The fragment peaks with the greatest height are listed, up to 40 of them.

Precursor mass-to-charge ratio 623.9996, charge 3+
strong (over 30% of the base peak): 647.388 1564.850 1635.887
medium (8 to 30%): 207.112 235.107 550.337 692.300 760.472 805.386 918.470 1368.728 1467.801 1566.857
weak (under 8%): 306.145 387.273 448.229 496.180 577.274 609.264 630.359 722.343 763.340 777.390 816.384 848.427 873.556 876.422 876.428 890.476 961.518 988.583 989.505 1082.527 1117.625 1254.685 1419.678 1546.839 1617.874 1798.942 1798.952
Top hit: AYAPVGGHEDLLPYLVR
ID confidence: 99%
Theoretical neutral mass: 1868.9785 Da
Precursor error: -0.8 ppm
Share of listed intensity explained: 74%
Cleavages seen: 13 of 16
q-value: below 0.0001
Protein match: Bifunctional protein PutA (putA, A0A0H3C5Q1)
Location: 441-457
Protein's organism: Caulobacter vibrioides
Measured neutral mass: 1868.977 Da
Order not fixed by the main ion series: L15-R17
Assigned peaks:
387.273,y3
550.337,y4
647.388,y5
760.472,y6
873.556,y7
988.583,y8
1117.625,y9
1254.685,y10
1368.728,y12
1467.801,y13
1564.850,y14
1635.887,y15
1798.952,y16
235.107,b2
306.145,b3
630.359,y5-NH3
1546.839,y14-H2O
1617.874,y15-H2O
207.112,a2
448.229,PVGGH internal
577.274,PVGGHE internal

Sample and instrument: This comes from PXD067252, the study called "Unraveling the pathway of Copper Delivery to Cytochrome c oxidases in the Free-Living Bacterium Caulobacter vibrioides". The sample is from Caulobacter vibrioides NA1000. Sample conditions: strain: NA1000; material: whole cells. Digest: trypsin. Spectrometer: timsTOF Pro.